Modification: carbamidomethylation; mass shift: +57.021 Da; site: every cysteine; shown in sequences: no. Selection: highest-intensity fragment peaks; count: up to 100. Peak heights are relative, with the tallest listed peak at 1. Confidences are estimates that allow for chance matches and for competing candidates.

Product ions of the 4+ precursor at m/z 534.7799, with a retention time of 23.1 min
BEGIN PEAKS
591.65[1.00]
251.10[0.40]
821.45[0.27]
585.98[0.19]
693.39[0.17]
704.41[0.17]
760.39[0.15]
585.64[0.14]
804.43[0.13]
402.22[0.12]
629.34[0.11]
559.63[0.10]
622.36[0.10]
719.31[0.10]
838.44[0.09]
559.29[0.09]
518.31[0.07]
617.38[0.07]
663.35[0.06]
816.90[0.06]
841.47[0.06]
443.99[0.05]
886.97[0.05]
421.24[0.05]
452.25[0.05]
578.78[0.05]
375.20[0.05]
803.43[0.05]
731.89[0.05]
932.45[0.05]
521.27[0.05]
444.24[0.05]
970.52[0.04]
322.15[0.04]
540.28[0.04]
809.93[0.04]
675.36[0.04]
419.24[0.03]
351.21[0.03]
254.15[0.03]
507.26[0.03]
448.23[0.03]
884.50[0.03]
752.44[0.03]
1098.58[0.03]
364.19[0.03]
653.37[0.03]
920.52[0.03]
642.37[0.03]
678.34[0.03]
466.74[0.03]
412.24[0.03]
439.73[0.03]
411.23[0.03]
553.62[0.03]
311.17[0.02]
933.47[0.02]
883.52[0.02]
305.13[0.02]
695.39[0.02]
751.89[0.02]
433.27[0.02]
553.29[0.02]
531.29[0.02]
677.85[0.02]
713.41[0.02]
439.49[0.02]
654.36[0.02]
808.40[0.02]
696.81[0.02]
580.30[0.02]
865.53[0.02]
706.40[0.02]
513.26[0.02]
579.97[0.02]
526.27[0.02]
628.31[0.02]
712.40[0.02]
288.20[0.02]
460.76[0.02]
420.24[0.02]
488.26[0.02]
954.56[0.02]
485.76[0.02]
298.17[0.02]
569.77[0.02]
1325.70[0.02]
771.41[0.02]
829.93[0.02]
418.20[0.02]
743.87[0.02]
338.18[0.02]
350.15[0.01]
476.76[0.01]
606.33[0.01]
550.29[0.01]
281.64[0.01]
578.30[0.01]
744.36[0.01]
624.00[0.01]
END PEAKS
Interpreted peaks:
288.20 → y2 +IR
419.24 → y3 +M
518.31 → y4 +V
617.38 → y5 +V
704.41 → y6 +S
841.47 → y7 +H
421.24 → y7^2
970.52 → y8 +E
485.76 → y8^2
1098.58 → y9 +Q
606.33 → y10^2 +L
1325.70 → y11 +N
663.35 → y11^2
731.89 → y12^2 +H
488.26 → y12^3
760.39 → y13^2 +G
507.26 → y13^3
809.93 → y14^2 +V
540.28 → y14^3
838.44 → y15^2 +G
559.29 → y15^3
886.97 → y16^2 +P
591.65 → y16^3
443.99 → y16^4
629.34 → y17^3 +I
251.10 → b2 +SY
364.19 → b3 +I
402.22 → y3-17
412.24 → y7-18^2
476.76 → y8-18^2
751.89 → y13-17^2
829.93 → y15-17^2
254.15 → int(PGV)
311.17 → int(PGVG)
448.23 → int(PGVGH)
444.24 → y16^4 13C
559.63 → y15^3 13C
First choice: SYIPGVGHNLQEHSVVMIR
Certainty: secure, 99%
Alternatives: none close
PTMs: none; Precursor error: -1.9 ppm; Explained intensity: 56%; Bonds covered: 16 of 18; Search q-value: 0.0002; Protein: Small ribosomal subunit protein uS12 (rpsL, Q1D779); Position in protein: 65-83; Cleavage: one end was not made by the enzyme; Order taken from the database: S1-Y2, I18-R19

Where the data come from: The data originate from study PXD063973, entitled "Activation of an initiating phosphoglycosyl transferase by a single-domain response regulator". Species: Myxococcus xanthus DK 1622. Experimental condition: strain: DK1622 background; material: cells. Proteolysis was carried out with trypsin. Setup: Orbitrap Exploris 480, HCD.